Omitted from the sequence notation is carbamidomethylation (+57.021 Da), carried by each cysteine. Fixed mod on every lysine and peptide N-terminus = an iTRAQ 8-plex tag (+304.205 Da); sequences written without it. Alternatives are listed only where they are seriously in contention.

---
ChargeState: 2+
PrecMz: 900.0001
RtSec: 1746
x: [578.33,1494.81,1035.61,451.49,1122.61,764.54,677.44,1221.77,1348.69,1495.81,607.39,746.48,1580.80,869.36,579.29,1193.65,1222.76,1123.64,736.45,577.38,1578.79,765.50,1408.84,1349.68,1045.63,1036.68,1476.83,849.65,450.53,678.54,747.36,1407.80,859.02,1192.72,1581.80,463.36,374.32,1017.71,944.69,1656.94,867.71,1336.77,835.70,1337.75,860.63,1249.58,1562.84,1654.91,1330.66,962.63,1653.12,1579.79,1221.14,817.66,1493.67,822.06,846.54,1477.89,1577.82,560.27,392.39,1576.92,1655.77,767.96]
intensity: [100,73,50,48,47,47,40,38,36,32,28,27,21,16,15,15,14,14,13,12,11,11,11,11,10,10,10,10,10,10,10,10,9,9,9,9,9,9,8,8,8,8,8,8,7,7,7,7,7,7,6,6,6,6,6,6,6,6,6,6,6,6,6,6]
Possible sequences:
1. SADVSPTTEGVK (99%)
Precursor error: -4.3 ppm | Matched intensity: 64% | Bond coverage: 10 of 11 | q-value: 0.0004 | Protein match: Tripartite motif-containing protein 2 (Trim2, D3ZQG6) | Measured neutral mass: 1797.986 Da
What each peak is: 578.33 = b3; 1035.61 = y7; 451.49 = y1; 1122.61 = y8; 764.54 = b5; 677.44 = b4; 1221.77 = y9; 1348.69 = b11; 607.39 = y3; 746.48 = b5-H2O; 579.29 = b3 M+1; 1222.76 = y9 M+1; 1123.64 = y8 M+1; 736.45 = y4; 765.50 = b5 M+1; 1408.84 = y11 M+1; 1349.68 = b11 M+1; 1045.63 = b8-H2O; 1036.68 = y7 M+1; 678.54 = b4 M+1; 747.36 = b5-H2O M+1; 1407.80 = y11; 1192.72 = b9; 463.36 = b2; 1336.77 = y10; 1337.75 = y10 M+1; 1249.58 = b10; 1330.66 = b11-H2O; 962.63 = b7; 560.27 = b3-H2O; 392.39 = b1

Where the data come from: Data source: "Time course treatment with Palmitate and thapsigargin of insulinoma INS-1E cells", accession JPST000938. The specimen is from Rattus rattus. Sample conditions: material: INS-1E insulinoma cells; strain: INS-1E. The peptides result from digestion with trypsin. Instrument and fragmentation method: LTQ Orbitrap Velos, CID. Low-resolution MS/MS; allow 0.5 m/z on fragment masses.